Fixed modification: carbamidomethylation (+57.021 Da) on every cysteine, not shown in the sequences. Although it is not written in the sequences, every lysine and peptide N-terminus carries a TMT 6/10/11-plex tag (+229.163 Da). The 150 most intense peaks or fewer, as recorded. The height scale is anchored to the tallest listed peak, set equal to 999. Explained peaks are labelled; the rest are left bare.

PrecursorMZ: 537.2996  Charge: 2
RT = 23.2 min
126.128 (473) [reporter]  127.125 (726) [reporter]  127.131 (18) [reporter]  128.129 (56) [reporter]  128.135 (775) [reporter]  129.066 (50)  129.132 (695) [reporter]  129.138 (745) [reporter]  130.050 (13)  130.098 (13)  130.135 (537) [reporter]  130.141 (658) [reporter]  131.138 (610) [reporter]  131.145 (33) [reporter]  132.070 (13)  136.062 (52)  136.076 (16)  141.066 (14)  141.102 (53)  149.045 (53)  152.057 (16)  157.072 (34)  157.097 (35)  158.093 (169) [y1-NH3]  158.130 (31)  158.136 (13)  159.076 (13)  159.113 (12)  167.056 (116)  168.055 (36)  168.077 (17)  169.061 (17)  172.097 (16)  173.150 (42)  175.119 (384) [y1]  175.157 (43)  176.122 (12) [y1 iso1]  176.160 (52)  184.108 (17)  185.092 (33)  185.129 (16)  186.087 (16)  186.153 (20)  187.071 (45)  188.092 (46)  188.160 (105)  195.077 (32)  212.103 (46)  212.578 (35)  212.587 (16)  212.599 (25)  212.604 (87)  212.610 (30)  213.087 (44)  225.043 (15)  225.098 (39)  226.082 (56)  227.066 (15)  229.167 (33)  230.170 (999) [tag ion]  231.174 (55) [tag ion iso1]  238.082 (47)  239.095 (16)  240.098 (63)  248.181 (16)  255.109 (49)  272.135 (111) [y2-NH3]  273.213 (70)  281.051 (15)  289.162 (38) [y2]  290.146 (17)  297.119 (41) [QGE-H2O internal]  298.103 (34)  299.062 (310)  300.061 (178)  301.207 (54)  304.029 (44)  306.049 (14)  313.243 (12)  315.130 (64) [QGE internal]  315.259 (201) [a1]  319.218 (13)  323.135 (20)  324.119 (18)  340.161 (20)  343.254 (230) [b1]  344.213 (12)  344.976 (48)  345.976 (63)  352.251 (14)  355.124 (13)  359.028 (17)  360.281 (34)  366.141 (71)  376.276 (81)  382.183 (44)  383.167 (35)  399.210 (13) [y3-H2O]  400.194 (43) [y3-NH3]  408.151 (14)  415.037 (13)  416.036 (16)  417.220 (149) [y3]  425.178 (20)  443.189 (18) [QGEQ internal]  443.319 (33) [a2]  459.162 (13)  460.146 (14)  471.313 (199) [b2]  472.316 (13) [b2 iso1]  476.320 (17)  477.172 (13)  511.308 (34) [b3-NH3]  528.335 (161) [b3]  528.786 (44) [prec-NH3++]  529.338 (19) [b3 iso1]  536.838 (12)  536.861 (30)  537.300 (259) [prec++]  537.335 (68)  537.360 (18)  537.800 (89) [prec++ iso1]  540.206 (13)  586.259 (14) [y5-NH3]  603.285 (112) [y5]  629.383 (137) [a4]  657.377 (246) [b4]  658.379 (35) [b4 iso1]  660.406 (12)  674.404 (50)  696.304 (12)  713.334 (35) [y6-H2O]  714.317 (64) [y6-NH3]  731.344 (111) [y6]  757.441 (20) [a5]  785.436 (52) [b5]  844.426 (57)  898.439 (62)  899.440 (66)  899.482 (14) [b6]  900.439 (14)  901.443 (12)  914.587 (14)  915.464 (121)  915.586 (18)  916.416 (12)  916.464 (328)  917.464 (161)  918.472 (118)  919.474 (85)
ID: IQGEQNR, 99%
Molecular formula: C41[13C]4H77N14[15N]O15
Mass error: +1.7 ppm
Intensity explained: 68%
Backbone bonds with an ion: 6 of 6
Protein: C-type lectin domain family 4 member F (Clec4f, P70194)
Position in protein: 381-387
Protein's organism: Mus musculus
Residues whose order the peaks leave open: none

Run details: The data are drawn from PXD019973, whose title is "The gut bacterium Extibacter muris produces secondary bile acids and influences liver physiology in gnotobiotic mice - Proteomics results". Organism of origin: Mus musculus. Sample details: material: liver. The protease used was trypsin. The peptides were measured on Q Exactive HF.